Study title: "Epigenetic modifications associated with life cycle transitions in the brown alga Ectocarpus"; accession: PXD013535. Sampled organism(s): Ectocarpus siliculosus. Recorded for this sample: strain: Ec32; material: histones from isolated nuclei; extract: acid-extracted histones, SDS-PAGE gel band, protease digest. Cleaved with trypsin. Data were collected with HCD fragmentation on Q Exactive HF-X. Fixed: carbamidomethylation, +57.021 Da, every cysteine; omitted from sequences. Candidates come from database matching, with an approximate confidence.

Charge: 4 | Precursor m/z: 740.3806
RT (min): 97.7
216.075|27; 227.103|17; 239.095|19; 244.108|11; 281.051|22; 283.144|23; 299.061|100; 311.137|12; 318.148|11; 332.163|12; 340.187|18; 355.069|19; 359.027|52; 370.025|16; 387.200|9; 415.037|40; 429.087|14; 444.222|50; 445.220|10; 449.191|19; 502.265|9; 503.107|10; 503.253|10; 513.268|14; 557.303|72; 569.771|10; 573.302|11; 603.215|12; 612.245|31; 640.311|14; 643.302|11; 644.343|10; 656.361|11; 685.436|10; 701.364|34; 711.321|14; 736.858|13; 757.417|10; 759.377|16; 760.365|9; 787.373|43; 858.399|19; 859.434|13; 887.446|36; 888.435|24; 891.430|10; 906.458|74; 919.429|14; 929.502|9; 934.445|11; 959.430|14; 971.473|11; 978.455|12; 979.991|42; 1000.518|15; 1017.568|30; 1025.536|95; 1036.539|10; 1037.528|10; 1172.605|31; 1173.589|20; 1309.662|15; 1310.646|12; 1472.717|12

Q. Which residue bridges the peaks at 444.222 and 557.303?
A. The peaks are 113.081 apart, matching leucine or isoleucine (L/I) with residue mass 113.084.

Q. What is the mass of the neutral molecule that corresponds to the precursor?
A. That works out to 2957.493 Da: (m/z − 1.00728) × 4.

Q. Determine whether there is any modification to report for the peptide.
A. Yes. Reportable: oxidation on M3.

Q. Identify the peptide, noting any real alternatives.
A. VAM[Oxidation]LAAAGWIFPEIYHFPGNTVLGPDR
Estimated probability: 99%
Other contenders: n/a

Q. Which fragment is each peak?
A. 227.103 internal PE, 244.108 internal GW, 318.148 b3, 332.163 internal AM[Oxidation]L, 340.187 internal PEI, 387.200 y3, 444.222 y4, 502.265 b5, 503.253 internal PEIY, 513.268 y10^2, 557.303 y5, 573.302 b6, 640.311 internal PEIYH, 644.343 b7, 656.361 y6, 701.364 b8, 736.858 y13^2, 757.417 y7, 787.373 internal PEIYHF, 887.446 b9, 906.458 y16^2, 971.473 y17-17^2, 979.991 y17^2, 1000.518 b10, 1025.536 y10, 1036.539 y18^2, 1172.605 y11, 1309.662 y12, 1472.717 y13

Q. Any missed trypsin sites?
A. The peptide contains none.

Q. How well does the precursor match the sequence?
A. Referenced to the computed m/z of 740.3797, the error is +1.2 ppm.

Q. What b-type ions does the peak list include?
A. b3, b5, b6, b7, b8, b9 and b10.

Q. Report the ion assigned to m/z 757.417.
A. The ion y7 accounts for m/z 757.417: the last 7 residues (TVLGPDR), charge 1+.